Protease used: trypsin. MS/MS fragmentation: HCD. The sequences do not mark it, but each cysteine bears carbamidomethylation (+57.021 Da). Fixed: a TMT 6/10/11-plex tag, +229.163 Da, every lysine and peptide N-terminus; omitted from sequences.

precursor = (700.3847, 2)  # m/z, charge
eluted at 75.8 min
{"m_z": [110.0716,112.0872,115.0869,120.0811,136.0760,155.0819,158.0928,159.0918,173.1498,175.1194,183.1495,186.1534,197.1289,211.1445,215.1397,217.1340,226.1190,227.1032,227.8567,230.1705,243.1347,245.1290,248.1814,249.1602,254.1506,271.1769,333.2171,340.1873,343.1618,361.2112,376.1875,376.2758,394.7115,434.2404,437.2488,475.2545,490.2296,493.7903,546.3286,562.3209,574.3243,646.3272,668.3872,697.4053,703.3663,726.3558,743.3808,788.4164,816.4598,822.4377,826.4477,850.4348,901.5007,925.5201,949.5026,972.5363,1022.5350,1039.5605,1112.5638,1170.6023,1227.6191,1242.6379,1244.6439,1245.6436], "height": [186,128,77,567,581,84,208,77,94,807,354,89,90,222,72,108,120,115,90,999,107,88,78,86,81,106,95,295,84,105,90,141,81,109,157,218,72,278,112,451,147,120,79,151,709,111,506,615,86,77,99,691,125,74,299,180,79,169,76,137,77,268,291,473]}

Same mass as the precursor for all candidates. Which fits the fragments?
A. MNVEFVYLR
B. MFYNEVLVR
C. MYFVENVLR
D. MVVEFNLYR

It's A: MNVEFVYLR.

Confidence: very strong
Annotated peaks:
112.0872  R-NH3 immonium
120.0811  F immonium
136.0760  Y immonium
158.0928  y1-NH3
175.1194  y1
230.1705  cleaved tag
271.1769  y2-NH3
333.2171  a1
343.1618  internal-NVE
361.2112  b1
376.1875  internal-VEF
434.2404  y3-NH3
475.2545  b2
490.2296  internal-NVEF
546.3286  a3
574.3243  b3
697.4053  y5
703.3663  b4
822.4377  a5
826.4477  y6
850.4348  b5
925.5201  y7
949.5026  b6
1022.5350  y8-NH3
1039.5605  y8
1112.5638  b7